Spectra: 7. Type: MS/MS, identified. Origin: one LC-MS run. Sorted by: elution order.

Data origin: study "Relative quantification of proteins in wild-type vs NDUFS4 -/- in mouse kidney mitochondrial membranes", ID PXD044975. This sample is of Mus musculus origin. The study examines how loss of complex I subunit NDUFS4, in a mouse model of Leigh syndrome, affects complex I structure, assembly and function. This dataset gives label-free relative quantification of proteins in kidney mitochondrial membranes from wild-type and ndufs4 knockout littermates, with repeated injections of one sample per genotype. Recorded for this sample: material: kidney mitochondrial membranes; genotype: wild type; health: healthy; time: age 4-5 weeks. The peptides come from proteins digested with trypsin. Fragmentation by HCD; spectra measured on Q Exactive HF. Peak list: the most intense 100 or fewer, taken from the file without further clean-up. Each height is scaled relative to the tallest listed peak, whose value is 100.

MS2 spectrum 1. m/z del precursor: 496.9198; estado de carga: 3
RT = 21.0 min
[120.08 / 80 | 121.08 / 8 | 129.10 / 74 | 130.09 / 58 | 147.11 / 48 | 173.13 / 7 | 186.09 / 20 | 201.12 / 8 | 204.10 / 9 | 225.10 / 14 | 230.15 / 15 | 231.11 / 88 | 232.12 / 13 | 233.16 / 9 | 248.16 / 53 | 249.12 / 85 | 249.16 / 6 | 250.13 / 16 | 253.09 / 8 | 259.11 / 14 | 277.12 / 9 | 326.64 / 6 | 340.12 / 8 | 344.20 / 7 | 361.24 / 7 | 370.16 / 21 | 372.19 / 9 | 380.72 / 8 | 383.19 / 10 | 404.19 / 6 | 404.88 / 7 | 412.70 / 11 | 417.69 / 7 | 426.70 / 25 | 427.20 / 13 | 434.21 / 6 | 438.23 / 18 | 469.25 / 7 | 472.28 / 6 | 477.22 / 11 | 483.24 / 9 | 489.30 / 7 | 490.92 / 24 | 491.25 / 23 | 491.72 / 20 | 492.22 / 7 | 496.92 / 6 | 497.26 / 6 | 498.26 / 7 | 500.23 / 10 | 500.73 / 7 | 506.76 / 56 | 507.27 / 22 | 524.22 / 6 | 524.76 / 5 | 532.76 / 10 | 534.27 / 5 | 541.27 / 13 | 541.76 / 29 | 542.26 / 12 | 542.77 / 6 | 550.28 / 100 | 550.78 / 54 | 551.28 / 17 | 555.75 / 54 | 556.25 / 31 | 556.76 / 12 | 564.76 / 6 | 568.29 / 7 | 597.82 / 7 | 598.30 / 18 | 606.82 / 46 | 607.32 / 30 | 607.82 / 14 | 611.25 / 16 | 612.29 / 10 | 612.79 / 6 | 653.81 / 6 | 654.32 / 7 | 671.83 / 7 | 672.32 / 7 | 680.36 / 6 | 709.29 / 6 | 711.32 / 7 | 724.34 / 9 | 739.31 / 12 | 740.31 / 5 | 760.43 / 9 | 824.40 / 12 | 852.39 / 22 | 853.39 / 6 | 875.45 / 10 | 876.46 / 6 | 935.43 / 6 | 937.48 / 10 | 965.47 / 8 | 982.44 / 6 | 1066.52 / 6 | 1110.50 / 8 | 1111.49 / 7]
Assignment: EFLSHDRDQLTK
P(correct): 99%
Mass error: +0.5 ppm | Explained intensity: 71% | Backbone bonds with an ion: 10 of 11 | Protein match: Acyl-coenzyme A synthetase ACSM2, mitochondrial (Acsm2, Q8K0L3) | Specificity: one end was not made by the enzyme
Peak labels: {"550.28": "y9^2", "249.12": "a2", "120.08": "F immonium", "129.10": "y1-H2O", "130.09": "y1-NH3", "506.76": "y8^2", "550.78": "y9^2 M+1", "555.75": "b9-H2O^2", "248.16": "y2", "147.11": "y1", "606.82": "y10^2", "556.25": "b9-H2O^2 M+1", "607.32": "y10^2 M+1", "490.92": "prec-H2O^3", "491.25": "prec-H2O^3 M+1", "507.27": "y8^2 M+1", "491.72": "b8-H2O^2", "598.30": "y10-NH3^2", "438.23": "y7^2", "551.28": "y9^2 M+2", "250.13": "a2 M+1", "230.15": "y2-H2O", "607.82": "y10^2 M+2", "259.11": "b2-H2O", "225.10": "internal SH", "541.27": "y9-H2O^2", "556.76": "b9-H2O^2 M+2", "612.29": "b10-H2O^2", "875.45": "y7", "277.12": "b2", "760.43": "y6", "372.19": "b3-H2O", "201.12": "internal LS", "340.12": "internal SHD", "1110.50": "b9-H2O", "253.09": "internal HD", "121.08": "F immonium M+1", "380.72": "y6^2", "489.30": "y4", "1111.49": "b9-H2O M+1", "597.82": "y10-H2O^2", "404.88": "y10^3", "173.13": "internal LS-CO", "671.83": "b11^2", "492.22": "b8-H2O^2 M+1", "672.32": "b11^2 M+1", "361.24": "y3", "249.16": "y2 M+1", "680.36": "y11^2", "434.21": "b7-H2O^2", "496.92": "prec^3", "472.28": "y4-NH3", "982.44": "b8-H2O", "876.46": "y7 M+1", "612.79": "b10-H2O^2 M+1", "564.76": "b9^2", "524.22": "internal HDRD"}

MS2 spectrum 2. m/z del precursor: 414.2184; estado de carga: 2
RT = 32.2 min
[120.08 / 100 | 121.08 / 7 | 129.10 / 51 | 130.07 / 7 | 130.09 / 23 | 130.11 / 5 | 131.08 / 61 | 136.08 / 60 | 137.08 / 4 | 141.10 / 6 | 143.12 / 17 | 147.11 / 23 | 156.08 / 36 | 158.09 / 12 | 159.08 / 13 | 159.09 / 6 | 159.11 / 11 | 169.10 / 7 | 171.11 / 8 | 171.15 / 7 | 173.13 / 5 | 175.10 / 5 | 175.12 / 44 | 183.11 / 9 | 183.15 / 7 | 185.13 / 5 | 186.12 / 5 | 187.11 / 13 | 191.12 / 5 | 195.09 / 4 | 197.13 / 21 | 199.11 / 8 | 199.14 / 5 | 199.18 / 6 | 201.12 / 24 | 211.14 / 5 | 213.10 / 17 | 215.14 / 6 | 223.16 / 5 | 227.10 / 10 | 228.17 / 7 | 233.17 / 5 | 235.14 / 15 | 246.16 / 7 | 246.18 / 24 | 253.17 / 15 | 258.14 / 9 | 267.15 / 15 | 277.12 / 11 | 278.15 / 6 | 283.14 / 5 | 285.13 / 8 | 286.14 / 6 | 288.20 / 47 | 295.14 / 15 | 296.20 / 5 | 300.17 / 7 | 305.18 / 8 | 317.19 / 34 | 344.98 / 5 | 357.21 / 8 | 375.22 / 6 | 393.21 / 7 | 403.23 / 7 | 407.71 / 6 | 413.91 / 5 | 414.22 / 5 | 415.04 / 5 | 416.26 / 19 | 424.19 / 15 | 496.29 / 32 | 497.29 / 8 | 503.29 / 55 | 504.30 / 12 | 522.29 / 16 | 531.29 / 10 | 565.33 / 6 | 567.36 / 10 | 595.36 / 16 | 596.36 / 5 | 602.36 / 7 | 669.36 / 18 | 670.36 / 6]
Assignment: SAFFEVK
P(correct): 85%
Mass error: -0.3 ppm | Explained intensity: 32% | Backbone bonds with an ion: 5 of 6 | Specificity: one end was not made by the enzyme
Peak labels: {"120.08": "F immonium", "131.08": "a2", "129.10": "y1-H2O", "246.18": "y2", "147.11": "y1", "130.09": "y1-NH3", "669.36": "y5", "522.29": "y4", "424.19": "internal FFE", "159.08": "b2", "357.21": "y3-H2O", "121.08": "F immonium M+1", "228.17": "y2-H2O", "670.36": "y5 M+1", "375.22": "y3", "130.11": "y1-H2O M+1", "414.22": "prec^2"}

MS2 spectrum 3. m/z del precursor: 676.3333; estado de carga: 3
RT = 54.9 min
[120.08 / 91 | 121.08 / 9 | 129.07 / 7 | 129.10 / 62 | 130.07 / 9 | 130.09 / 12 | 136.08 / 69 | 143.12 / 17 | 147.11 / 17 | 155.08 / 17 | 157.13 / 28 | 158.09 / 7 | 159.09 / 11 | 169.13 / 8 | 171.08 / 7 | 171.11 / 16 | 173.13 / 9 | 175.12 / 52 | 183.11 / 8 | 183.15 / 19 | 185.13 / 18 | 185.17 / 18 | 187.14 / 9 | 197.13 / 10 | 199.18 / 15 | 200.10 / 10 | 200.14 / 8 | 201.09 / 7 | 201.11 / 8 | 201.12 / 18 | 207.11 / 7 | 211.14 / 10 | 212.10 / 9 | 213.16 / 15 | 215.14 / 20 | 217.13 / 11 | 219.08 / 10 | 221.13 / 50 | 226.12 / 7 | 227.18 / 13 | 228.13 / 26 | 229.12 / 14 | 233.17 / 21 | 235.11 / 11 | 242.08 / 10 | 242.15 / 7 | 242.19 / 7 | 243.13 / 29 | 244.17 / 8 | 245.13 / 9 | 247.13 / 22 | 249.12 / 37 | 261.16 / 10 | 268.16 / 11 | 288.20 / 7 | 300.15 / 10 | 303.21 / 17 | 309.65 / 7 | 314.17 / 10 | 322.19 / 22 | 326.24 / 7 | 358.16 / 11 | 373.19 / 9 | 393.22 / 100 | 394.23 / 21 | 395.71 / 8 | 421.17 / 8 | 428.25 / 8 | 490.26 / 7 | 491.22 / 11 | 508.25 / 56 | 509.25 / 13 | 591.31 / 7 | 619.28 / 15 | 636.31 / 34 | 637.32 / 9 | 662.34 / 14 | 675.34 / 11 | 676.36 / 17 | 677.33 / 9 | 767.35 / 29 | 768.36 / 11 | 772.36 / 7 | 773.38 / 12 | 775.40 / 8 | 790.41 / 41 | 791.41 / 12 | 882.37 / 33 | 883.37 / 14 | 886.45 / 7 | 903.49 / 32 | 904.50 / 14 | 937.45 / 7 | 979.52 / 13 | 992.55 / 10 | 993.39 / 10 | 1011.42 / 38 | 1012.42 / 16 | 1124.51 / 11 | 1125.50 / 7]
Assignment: IKADYAQLLEDMQN(deam)AFR
P(correct): 98%
Mass error: -2.4 ppm | Explained intensity: 54% | Backbone bonds with an ion: 13 of 16 | Protein match: V-type proton ATPase catalytic subunit A (Atp6v1a, P50516)
Peak labels: {"393.22": "y3", "120.08": "F immonium", "136.08": "Y immonium", "508.25": "y4", "175.12": "y1", "790.41": "b7", "1011.42": "y8", "636.31": "y5", "882.37": "y7", "903.49": "b8", "243.13": "internal LE", "767.35": "y6", "322.19": "y2", "394.23": "y3 M+1", "215.14": "internal LE-CO", "1012.42": "y8 M+1", "619.28": "y5-NH3", "199.18": "internal LL-CO", "904.50": "b8 M+1", "883.37": "y7 M+1", "509.25": "y4 M+1", "227.18": "internal LL", "791.41": "b7 M+1", "773.38": "b7-NH3", "768.36": "y6 M+1", "491.22": "y4-NH3", "358.16": "internal LED", "235.11": "internal YA", "1124.51": "y9", "200.10": "internal AQ", "121.08": "F immonium M+1", "637.32": "y5 M+1", "395.71": "b7^2", "200.14": "internal KA", "428.25": "b4", "421.17": "internal ADYA", "242.15": "internal QL", "1125.50": "y9 M+1", "242.19": "b2", "158.09": "y1-NH3", "591.31": "b5", "207.11": "internal YA-CO"}

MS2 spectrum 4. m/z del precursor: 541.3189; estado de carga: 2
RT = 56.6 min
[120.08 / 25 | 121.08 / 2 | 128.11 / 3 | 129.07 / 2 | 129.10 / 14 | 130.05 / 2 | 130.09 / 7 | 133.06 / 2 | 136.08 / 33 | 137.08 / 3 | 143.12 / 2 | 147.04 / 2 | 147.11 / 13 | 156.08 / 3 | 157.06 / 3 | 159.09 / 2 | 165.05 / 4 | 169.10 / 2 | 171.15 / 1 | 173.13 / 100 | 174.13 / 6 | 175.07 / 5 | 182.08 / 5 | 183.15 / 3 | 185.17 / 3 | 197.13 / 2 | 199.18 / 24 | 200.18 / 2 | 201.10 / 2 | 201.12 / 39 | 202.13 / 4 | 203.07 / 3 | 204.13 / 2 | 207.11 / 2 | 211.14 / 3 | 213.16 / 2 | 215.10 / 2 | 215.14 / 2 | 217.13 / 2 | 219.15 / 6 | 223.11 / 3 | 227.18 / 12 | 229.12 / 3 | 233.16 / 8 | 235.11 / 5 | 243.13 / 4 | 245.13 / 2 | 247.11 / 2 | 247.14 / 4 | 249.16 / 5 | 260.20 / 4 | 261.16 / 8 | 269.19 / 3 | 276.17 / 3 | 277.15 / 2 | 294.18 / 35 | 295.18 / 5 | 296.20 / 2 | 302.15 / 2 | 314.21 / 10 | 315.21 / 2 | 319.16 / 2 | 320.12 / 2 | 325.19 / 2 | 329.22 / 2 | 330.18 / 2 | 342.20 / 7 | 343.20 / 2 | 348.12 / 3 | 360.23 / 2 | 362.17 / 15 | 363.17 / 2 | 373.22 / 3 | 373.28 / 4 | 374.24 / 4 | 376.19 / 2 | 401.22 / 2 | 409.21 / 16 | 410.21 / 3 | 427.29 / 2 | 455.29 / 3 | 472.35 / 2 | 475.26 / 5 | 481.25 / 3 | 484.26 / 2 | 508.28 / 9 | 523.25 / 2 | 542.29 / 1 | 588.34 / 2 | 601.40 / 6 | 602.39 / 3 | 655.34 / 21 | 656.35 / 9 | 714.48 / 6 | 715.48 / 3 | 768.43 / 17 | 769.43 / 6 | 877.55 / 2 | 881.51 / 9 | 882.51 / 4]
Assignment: SLIIFVDFK
P(correct): 99%
Mass error: +1.2 ppm | Explained intensity: 70% | Backbone bonds with an ion: 7 of 8 | Protein match: Meprin A subunit alpha (Mep1a, P28825) | Specificity: one end was not made by the enzyme
Peak labels: {"173.13": "a2", "201.12": "b2", "294.18": "y2", "120.08": "F immonium", "199.18": "internal LI-CO", "655.34": "y5", "768.43": "y6", "409.21": "y3", "362.17": "internal FVD", "129.10": "y1-H2O", "147.11": "y1", "227.18": "internal LI", "314.21": "b3", "881.51": "y7", "508.28": "y4", "656.35": "y5 M+1", "261.16": "internal IF", "233.16": "internal IF-CO", "130.09": "y1-NH3", "769.43": "y6 M+1", "174.13": "a2 M+1", "219.15": "internal FV-CO", "295.18": "y2 M+1", "475.26": "internal IFVD", "374.24": "internal IIF", "882.51": "y7 M+1", "202.13": "b2 M+1", "247.14": "internal FV", "276.17": "y2-H2O", "410.21": "y3 M+1", "277.15": "y2-NH3", "121.08": "F immonium M+1", "360.23": "internal IFV", "427.29": "b4", "200.18": "internal LI-CO M+1", "215.10": "internal VD", "315.21": "b3 M+1", "296.20": "b3-H2O", "363.17": "internal FVD M+1"}

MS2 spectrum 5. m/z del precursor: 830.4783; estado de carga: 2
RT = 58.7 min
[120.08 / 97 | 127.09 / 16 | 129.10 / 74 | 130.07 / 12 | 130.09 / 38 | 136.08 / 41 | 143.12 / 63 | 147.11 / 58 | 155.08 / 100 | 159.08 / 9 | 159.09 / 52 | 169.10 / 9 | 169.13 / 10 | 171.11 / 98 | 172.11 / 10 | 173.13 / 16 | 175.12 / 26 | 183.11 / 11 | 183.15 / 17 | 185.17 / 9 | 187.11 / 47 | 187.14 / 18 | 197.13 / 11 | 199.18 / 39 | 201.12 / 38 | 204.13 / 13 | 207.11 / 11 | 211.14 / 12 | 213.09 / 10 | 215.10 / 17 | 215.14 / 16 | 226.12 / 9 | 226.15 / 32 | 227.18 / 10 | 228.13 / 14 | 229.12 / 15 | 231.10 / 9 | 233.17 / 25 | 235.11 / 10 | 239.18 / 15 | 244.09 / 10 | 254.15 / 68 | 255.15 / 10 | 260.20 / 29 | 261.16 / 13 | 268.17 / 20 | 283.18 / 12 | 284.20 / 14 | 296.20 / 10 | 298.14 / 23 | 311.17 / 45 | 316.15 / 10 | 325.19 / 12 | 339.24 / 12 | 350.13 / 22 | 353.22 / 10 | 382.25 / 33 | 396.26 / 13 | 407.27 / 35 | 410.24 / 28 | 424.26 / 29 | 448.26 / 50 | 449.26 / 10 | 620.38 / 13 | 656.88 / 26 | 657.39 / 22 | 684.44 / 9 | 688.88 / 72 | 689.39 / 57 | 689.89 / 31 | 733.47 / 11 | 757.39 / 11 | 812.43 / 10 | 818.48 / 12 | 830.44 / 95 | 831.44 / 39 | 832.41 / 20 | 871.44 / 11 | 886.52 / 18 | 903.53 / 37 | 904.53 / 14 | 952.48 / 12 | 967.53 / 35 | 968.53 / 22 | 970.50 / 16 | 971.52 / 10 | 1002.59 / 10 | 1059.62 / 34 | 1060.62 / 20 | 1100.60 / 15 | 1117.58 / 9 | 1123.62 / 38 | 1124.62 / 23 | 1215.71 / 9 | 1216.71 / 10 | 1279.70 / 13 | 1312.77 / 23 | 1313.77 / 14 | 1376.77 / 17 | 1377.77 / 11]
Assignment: VALPGVGVSM(ox)LNVFLK
P(correct): 99%
Mass error: -0.5 ppm | Explained intensity: 49% | Backbone bonds with an ion: 10 of 15 | Protein match: Cytochrome c oxidase subunit 6A1, mitochondrial (Cox6a1, P43024) | Specificity: one end was not made by the enzyme
Peak labels: {"171.11": "b2", "120.08": "F immonium", "129.10": "y1-H2O", "688.88": "y13^2", "254.15": "internal PGV", "143.12": "a2", "147.11": "y1", "689.39": "y13^2 M+1", "311.17": "internal PGVG", "130.09": "y1-NH3", "1123.62": "y10", "903.53": "y8-CH4SO", "407.27": "y3", "967.53": "y8", "1059.62": "y10-CH4SO", "689.89": "y13^2 M+2", "260.20": "y2", "410.24": "internal PGVGV", "656.88": "y13-CH4SO^2", "1124.62": "y10 M+1", "1312.77": "y13-CH4SO", "968.53": "y8 M+1", "657.39": "y13-CH4SO^2 M+1", "1060.62": "y10-CH4SO M+1", "268.17": "internal LPG", "1376.77": "y13", "284.20": "b3", "904.53": "y8-CH4SO M+1", "1313.77": "y13-CH4SO M+1", "620.38": "y5", "1279.70": "y12", "733.47": "y6", "1377.77": "y13 M+1", "1216.71": "y12-CH4SO M+1", "255.15": "internal PGV M+1", "1215.71": "y12-CH4SO"}

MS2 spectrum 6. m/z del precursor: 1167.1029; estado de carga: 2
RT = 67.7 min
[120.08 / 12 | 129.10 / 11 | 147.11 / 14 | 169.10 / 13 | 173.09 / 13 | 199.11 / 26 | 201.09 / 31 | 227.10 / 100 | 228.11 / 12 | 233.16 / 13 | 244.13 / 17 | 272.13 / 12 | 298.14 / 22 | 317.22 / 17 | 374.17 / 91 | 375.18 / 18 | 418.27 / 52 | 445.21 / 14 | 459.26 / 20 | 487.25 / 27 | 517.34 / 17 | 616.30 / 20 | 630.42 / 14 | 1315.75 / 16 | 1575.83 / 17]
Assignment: AEAPEFIEMSVEQEILVTGIK
P(correct): 90%
Mass error: +1.7 ppm | Explained intensity: 70% | Backbone bonds with an ion: 9 of 20 | Protein match: ATP synthase F(1) complex catalytic subunit beta, mitochondrial (Atp5f1b, P56480) | Specificity: one end was not made by the enzyme
Peak labels: {"374.17": "internal PEF", "418.27": "y4", "201.09": "b2", "487.25": "internal PEFI", "298.14": "internal EAP", "616.30": "internal PEFIE", "375.18": "internal PEF M+1", "1575.83": "y14", "317.22": "y3", "244.13": "a3", "517.34": "y5", "1315.75": "y12", "445.21": "internal APEF", "147.11": "y1", "630.42": "y6", "173.09": "a2", "272.13": "b3", "120.08": "F immonium", "129.10": "y1-H2O"}

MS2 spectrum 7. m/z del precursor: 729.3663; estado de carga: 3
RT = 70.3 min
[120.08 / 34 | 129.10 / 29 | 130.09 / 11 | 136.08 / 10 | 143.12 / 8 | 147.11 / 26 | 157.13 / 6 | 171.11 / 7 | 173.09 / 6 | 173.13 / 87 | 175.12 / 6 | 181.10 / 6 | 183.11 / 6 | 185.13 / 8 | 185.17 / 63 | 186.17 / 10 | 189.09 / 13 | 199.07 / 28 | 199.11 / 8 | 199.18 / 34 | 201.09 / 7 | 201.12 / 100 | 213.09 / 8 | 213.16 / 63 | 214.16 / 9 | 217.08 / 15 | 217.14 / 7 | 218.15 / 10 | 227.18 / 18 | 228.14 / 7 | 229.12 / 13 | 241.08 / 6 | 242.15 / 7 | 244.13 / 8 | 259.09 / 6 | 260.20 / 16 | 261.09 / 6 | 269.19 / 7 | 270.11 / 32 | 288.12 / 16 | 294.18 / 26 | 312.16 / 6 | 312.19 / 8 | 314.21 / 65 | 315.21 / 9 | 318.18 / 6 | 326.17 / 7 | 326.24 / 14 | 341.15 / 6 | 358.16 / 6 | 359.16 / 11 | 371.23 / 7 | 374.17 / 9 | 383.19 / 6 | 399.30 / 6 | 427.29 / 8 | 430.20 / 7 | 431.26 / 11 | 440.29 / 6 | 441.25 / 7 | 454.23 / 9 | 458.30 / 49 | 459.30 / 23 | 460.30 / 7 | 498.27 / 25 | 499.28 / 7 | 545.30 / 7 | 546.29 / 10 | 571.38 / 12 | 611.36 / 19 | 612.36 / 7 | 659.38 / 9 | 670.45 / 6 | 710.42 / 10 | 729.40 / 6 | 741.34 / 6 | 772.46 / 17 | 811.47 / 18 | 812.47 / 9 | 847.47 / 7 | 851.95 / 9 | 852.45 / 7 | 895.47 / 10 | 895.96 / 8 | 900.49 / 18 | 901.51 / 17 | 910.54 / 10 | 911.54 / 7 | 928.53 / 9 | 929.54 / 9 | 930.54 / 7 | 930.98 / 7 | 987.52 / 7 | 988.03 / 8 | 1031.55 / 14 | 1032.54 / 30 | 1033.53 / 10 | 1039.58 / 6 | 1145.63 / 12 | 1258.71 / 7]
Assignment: DTAAAESLVDSSEVTVIGFFK
P(correct): 99%
Mass error: -0.9 ppm | Explained intensity: 33% | Backbone bonds with an ion: 13 of 20 | Protein match: Protein disulfide-isomerase (P4hb, P09103) | Specificity: one end was not made by the enzyme
Peak labels: {"314.21": "internal TVI", "120.08": "F immonium", "270.11": "b3-H2O", "129.10": "y1-H2O", "199.07": "b2-H2O", "294.18": "y2", "147.11": "y1", "498.27": "y4", "611.36": "y5", "811.47": "y7", "288.12": "b3", "217.08": "b2", "189.09": "a2", "359.16": "b4", "130.09": "y1-NH3", "910.54": "y8", "710.42": "y6", "315.21": "internal TVI M+1", "812.47": "y7 M+1", "244.13": "internal TAA", "441.25": "y3", "371.23": "internal TVIG", "911.54": "y8 M+1", "430.20": "b5", "612.36": "y5 M+1", "499.28": "y4 M+1", "318.18": "internal IGF", "1039.58": "y9", "341.15": "b4-H2O", "741.34": "b8-H2O"}